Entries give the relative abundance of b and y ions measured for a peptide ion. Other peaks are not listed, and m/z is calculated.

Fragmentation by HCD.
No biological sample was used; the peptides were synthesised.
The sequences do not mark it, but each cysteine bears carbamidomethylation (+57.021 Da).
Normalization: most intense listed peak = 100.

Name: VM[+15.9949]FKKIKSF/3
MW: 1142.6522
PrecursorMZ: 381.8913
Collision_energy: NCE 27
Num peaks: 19
166.0863 35 y1
247.1111 8 b2
253.1183 13 y2
311.6998 4 y5++
325.6884 2 b5++
375.7473 6 y6++
381.2133 10 y3
382.2304 49 b6++
394.1795 2 b3
446.2779 8 b7++
449.2815 38 y7++
489.7939 4 b8++
494.2973 9 y4
522.7991 100 y8++
622.3923 13 y5
650.3694 2 b5
750.4872 8 y6
763.4535 2 b6
897.5557 2 y7

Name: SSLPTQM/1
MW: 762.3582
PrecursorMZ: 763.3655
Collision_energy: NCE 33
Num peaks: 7
175.0713 2 b2
278.1169 50 y2
288.1554 3 b3
379.1646 20 y3
385.2082 3 b4
476.2173 100 y4
589.3014 9 y5

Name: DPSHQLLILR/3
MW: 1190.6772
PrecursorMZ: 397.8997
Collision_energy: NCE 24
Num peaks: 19
175.1190 12 y1
201.1472 5 y3++
213.0870 4 b2
257.6892 3 y4++
283.1219 7 b5++
288.2030 37 y2
339.6639 10 b6++
396.2060 6 b7++
401.2871 100 y3
437.1779 3 b4
446.7900 10 y7++
490.3060 37 y8++
514.3712 49 y4
538.8324 12 y9++
565.2365 15 b5
627.4552 11 y5
678.3206 22 b6
755.5138 10 y6
791.4046 5 b7

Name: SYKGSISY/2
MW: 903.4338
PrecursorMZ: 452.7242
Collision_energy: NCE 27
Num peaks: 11
182.0812 100 y1
251.1026 11 b2
269.1132 63 y2
362.1872 7 b7++
379.1976 3 b3
436.2191 4 b4
523.2511 16 b5
636.3351 41 b6
654.3457 26 y6
723.3672 28 b7
817.4091 3 y7

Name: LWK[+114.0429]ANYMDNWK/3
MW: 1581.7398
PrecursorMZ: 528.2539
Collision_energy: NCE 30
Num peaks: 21
147.1128 13 y1
271.6579 2 b3++
300.1707 25 b2
307.1765 3 b4++
333.1921 19 y2
347.1549 4 y5++
364.1979 3 b5++
428.6866 6 y6++
445.7296 3 b6++
447.2350 25 y3
542.3085 8 b3
562.2620 100 y4
613.3456 8 b4
642.2955 34 y9++
693.3025 91 y5
727.3886 10 b5
735.3351 19 y10++
856.3658 34 y6
890.4519 10 b6
970.4088 17 y7
1041.4458 22 y8

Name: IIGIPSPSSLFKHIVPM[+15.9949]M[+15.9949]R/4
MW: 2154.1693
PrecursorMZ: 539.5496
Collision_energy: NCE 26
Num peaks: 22
227.1754 15 b2
283.6249 3 y4++
284.1969 13 b3
397.2809 5 b4
458.2306 2 y7++
525.6109 18 y13+++
554.6216 3 y14+++
566.2425 9 y4
586.9725 100 y15+++
595.8123 2 y9++
624.6672 1 y16+++
643.6743 4 y17+++
652.3543 1 y10++
665.3109 3 y5
681.3690 2 y18+++
695.8703 4 y11++
739.3864 3 y12++
778.3950 2 y6
787.9127 25 y13++
831.4287 6 y14++
879.9551 29 y15++
915.4539 1 y7